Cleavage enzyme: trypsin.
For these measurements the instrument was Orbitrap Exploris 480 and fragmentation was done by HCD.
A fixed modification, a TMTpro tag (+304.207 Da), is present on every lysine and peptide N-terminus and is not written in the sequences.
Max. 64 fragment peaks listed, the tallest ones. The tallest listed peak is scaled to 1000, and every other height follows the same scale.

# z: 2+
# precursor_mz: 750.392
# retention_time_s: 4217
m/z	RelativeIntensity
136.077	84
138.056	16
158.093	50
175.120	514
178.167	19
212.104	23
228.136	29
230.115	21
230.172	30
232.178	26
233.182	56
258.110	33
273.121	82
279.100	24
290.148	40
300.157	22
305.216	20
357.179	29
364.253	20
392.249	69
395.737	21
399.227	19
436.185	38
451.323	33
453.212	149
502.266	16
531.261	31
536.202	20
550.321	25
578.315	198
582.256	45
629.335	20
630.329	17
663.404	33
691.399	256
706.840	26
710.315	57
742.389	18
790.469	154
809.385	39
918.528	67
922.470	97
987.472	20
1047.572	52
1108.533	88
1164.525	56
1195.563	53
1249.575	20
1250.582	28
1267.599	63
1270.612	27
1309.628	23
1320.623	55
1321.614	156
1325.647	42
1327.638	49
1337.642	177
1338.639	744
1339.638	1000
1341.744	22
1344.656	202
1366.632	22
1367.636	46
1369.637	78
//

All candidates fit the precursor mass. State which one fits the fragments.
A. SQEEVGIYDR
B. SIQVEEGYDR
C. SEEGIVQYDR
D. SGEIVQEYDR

Choice D, SGEIVQEYDR.

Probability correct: 99%
Fragment matches: y1 (175.12); y2 (290.15); y3 (453.21); y4 (582.26); y5 (710.32); y6 (809.39); y7 (922.47); y9 (1108.53); b1 (392.25); b3 (578.32); b4 (691.40); b5 (790.47); b6 (918.53); b7 (1047.57); y1-NH3 (158.09); y2-NH3 (273.12); y3-NH3 (436.19); a1 (364.25); a3 (550.32); a4 (663.40); int. GEI (300.16); int. VQE (357.18); int. GEIV (399.23); int. QEYD (536.20); Y immonium (136.08); cleaved tag (305.22)